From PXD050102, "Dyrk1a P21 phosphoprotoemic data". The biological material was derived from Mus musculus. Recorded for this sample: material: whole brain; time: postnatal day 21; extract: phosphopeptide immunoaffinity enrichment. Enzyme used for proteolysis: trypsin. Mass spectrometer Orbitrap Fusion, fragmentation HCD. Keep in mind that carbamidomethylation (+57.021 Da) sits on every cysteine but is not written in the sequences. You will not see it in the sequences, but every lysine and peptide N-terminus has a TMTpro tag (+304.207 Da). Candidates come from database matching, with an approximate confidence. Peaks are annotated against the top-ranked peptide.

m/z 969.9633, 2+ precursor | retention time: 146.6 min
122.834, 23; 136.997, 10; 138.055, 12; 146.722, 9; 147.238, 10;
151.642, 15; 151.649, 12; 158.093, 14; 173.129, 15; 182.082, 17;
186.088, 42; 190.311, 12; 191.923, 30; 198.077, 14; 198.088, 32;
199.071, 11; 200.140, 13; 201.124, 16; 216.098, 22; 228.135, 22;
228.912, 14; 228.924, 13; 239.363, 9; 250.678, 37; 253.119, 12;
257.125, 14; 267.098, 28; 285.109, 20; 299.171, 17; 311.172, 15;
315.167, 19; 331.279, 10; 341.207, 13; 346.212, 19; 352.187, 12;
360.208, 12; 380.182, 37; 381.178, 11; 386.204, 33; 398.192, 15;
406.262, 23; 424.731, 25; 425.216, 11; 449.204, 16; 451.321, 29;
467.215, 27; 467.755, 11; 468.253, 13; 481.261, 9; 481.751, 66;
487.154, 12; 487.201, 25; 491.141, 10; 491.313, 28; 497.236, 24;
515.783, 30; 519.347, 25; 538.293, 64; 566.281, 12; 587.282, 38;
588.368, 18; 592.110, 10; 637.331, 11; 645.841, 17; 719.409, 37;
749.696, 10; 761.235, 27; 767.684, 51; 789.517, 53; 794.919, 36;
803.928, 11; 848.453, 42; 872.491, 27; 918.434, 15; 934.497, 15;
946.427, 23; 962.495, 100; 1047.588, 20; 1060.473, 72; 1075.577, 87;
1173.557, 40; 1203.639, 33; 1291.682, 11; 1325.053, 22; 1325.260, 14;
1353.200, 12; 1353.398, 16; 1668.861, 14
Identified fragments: 182.082 is y1 +Y | 253.119 is y2 +A | 406.262 is b1 +T | 519.347 is b2 +L | 946.427 is b5 +S[+79.9663]ME | 1060.473 is b6 +N | 1173.557 is b7 +I | 588.368 is b3-98 | 719.409 is b4-98 | 848.453 is b5-98 | 962.495 is b6-98 | 1075.577 is b7-98 | 1203.639 is b8-98 | 918.434 is a5 | 257.125 is NAA internal | 299.171 is LNA internal | 315.167 is SLN internal | 386.204 is SLNA internal
Potential peptides:
1. TLS[+79.9663]MENIQSLNAAY 99%
Modifications: phosphorylation on S3
Formula: C74[13C]7H133N18[15N]2O30PS
Theoretical neutral mass: 1937.9130 Da
Precursor error: -0.5 ppm
Intensity explained: 31%
Precursor neutral mass: 1937.912 Da
Termini: one end was not made by the enzyme
Order taken from the database: S3-E5, Q8-A12